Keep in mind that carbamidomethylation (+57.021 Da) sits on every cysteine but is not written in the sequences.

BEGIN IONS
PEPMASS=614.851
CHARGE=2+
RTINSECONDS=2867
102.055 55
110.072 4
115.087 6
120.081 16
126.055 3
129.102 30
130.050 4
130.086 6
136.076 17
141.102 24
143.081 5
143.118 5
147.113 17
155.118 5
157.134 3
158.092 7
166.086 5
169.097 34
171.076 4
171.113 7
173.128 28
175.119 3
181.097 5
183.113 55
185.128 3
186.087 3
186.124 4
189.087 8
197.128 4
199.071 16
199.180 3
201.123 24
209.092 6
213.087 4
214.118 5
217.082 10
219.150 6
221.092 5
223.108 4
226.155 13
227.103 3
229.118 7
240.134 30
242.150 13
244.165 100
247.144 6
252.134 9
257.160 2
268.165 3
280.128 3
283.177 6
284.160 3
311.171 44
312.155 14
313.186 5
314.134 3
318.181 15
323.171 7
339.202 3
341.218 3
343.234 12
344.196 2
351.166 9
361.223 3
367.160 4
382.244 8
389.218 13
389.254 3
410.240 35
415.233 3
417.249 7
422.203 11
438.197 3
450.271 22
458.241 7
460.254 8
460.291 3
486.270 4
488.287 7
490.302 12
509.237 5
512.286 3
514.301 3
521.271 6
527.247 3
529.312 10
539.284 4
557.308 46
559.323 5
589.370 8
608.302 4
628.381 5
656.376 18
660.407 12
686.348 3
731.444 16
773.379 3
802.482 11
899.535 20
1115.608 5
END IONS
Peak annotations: y1+ = 147.113, y2+ = 244.165, y3+ = 343.234, y4+ = 490.302, y5+ = 589.370, y6+ = 660.407, y7+ = 731.444, y8+ = 802.482, y9+ = 899.535, y9++ = 450.271, y11+ = 1115.608, b2+ = 201.123, y1-H2O+ = 129.102, y1-NH3+ = 130.086, y2-H2O+ = 226.155, b2-H2O+ = 183.113, b3-H2O+ = 312.155, a2+ = 173.128, int. AAA = 214.118, int. PAA = 240.134, int. AAV = 242.150, int. PAAA = 311.171, int. AAAV = 313.186, int. SEP = 314.134, int. AVF = 318.181, int. FVP = 344.196, int. AAVF = 389.218, int. PAAAV = 410.240, int. AVFV = 417.249, int. PAAAVF = 557.308, immonium E = 102.055, immonium F = 120.081
Suggested sequence: ISEPAAAVFVPK (firm, 99%)
Chemical formula: C58H93N13O16; Theoretical neutral mass: 1227.6863 Da; Intensity explained: 63%; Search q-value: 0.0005; Protein match: DUF3352 domain-containing protein (Synpcc7942_0614, Q31QM3); Position in protein: 42-53; Species: Synechococcus elongatus; Measured neutral mass: 1227.687 Da; Order not shown by the fragments: none

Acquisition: The sample was obtained from Synechococcus elongatus PCC 7942 = FACHB-805. Proteolysis: trypsin. Instrument of acquisition: Q Exactive.